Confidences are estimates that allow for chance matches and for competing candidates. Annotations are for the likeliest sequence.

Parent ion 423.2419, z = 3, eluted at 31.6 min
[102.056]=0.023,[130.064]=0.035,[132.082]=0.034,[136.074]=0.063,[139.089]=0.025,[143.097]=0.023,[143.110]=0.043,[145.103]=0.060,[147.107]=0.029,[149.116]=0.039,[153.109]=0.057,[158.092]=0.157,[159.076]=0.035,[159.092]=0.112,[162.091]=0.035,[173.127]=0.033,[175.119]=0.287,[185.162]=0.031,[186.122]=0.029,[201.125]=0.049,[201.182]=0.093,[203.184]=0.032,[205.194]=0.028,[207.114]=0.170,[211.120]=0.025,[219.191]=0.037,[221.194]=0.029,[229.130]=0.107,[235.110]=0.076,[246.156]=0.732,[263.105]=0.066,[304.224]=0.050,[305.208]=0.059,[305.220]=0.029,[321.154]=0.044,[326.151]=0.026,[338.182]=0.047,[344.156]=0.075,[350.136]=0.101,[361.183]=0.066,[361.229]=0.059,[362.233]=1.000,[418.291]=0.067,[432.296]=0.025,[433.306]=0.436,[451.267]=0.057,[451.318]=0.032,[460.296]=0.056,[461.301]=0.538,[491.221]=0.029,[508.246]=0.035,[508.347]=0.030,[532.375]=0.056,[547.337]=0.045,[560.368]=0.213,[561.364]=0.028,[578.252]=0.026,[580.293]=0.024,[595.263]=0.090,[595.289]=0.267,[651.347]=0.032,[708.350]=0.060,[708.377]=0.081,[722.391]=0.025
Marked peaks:
175.119	y1 +R
246.156	y2 +A
361.183	y3 +D
508.246	y4 +F
595.289	y5 +S
708.377	y6 +I
362.233	b1 +[iTRAQ8plex]-G
461.301	b2 +V
560.368	b3 +V
158.092	y1-NH3
229.130	y2-NH3
344.156	y3-NH3
491.221	y4-NH3
578.252	y5-NH3
433.306	a2
532.375	a3
350.136	internal SFD
Call: [iTRAQ8plex]-GVVISFDAR
ID confidence: 99%
PTMs: an iTRAQ 8-plex tag on the N-terminus | Theoretical neutral mass: 1266.7239 Da | Explained intensity: 66% | Backbone bonds with an ion: 8 of 8 | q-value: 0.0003 | Order not fixed by the main ion series: none

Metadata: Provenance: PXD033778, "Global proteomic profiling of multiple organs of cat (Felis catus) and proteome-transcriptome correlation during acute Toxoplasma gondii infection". The sample comes from Felis catus. Sample details: time: 7 days post-infection. Protease: trypsin. The instrument in this experiment was TripleTOF 5600.